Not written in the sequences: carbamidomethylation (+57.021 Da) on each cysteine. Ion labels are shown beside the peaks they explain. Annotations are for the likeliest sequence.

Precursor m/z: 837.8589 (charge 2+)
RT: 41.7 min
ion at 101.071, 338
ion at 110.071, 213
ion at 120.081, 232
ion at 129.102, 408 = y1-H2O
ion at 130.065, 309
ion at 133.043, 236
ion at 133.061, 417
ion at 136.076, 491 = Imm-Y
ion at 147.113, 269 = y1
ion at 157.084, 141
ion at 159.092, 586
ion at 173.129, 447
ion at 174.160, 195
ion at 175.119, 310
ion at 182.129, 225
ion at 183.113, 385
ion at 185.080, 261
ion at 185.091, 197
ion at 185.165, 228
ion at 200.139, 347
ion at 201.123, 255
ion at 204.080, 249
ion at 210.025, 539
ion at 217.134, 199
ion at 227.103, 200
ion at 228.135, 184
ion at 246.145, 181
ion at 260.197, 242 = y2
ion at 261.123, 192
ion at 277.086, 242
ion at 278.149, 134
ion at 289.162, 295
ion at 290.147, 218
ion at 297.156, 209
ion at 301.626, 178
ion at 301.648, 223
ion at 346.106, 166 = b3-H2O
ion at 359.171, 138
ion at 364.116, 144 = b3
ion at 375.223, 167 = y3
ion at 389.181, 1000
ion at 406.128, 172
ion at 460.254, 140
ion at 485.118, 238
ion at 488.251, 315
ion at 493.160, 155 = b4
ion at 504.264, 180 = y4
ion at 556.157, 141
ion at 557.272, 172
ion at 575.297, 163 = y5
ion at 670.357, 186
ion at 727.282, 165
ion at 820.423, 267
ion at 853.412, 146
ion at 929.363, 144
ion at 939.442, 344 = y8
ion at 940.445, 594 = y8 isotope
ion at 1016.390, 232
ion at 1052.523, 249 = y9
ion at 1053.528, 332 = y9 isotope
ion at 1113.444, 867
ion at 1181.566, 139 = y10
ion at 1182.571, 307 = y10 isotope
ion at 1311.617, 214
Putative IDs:
#1 DTM[Oxidation]EELSNYAEDLK as its M+1 isotope	probable
Modified residues: oxidation on M3; Molecular formula: C69H108N16O30S; Calculated monoisotopic mass: 1672.7138 Da; Intensity explained: 25%; Bond coverage: 9 of 13; Protein: Uncharacterized protein (apoe.S, A0A974CCW9); Protein positions: 70-83; Species: Xenopus laevis; Neutral mass: 1673.703 Da (M+1 peak)

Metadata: The sample material stems from Xenopus laevis. Sample conditions: material: calvaria bone (frontoparietal); time: stage NF60 (metamorphic tadpole). The protease used was trypsin. MS instrument: Q Exactive HF-X | fragmentation: HCD.